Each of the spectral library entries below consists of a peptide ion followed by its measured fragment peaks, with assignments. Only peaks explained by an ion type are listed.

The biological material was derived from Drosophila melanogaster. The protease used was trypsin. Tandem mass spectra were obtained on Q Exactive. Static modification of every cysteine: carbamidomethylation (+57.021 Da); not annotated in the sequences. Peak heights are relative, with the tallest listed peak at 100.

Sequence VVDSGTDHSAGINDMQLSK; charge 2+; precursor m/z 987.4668
147.11 38 y1
171.15 30 a2
234.14 100 y2
347.23 77 y3
475.28 26 y4
606.33 31 y5
684.80 28 b14++
685.31 33 b14++ isotope
811.36 32 b8
830.88 28 y16++
835.39 62 y7
888.40 28 y17++
898.39 63 b9
969.44 75 b10
978.46 70 p-H2O++
1005.50 65 y9
1076.54 32 y10
1139.53 71 b12
1163.57 78 y11
1300.63 22 y12
1301.64 23 y12 isotope
1368.61 35 b14
1499.65 25 b15
1627.73 25 b16
Conf.: confident, 99%

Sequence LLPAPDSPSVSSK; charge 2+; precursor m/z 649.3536
129.10 24 y1-H2O
130.09 6 y1-NH3
147.11 12 y1
199.18 29 a2
227.18 12 b2
321.18 7 y3
443.22 7 y9-H2O++
452.22 77 y9++
487.74 6 y10++
536.27 15 y11++
604.33 10 y6
691.36 20 y7
806.39 9 y8
885.43 3 y9-H2O
903.44 100 y9
974.47 14 y10
1071.53 28 y11
Conf.: confident, 99%

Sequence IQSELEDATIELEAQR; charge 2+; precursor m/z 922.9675
175.12 11 y1
215.14 4 internal TI
216.10 7 internal QS
217.08 10 internal SE
225.12 19 b2-NH3
242.15 43 b2
243.13 7 internal EL
311.17 5 b3-H2O
312.15 5 b3-NH3
327.13 5 internal QSE-H2O
329.18 16 b3
330.16 12 internal SEL
345.14 4 internal QSE
358.16 5 internal LED
374.21 16 y3
440.21 14 b4-H2O
441.20 8 b4-NH3
458.22 15 b4
503.26 13 y4
543.31 4 a5
553.30 4 b5-H2O
571.31 5 b5
616.34 21 y5
745.38 38 y6
857.41 5 y15-H2O++
858.47 28 y7
959.51 44 y8
969.45 4 b9-H2O
1030.55 38 y9
1127.56 5 y10-H2O
1145.58 56 y10
1256.61 9 y11-H2O
1274.62 65 y11
1387.70 41 y12
1516.75 18 y13
1585.77 6 y14-H2O
1603.78 100 y14
Conf.: confident, 99%

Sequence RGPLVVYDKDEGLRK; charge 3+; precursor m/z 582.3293
129.10 88 y1-H2O
130.09 17 y1-NH3
136.08 100 imm Y
147.11 22 y1
244.13 13 internal DK
251.10 7 internal YD-CO
279.10 6 internal YD
423.25 21 y7++
424.27 29 b4
473.32 21 y4
495.34 19 a5
523.34 73 b5
562.30 19 y9++
572.32 15 b10++
576.66 17 p-NH3+++
576.99 21 p-NH3+++ isotope
602.36 31 y5
622.40 56 b6
717.39 66 y6
785.47 20 b7
845.49 18 y7
900.49 41 b8
960.51 32 y8
1123.57 25 y9
Conf.: confident, 99%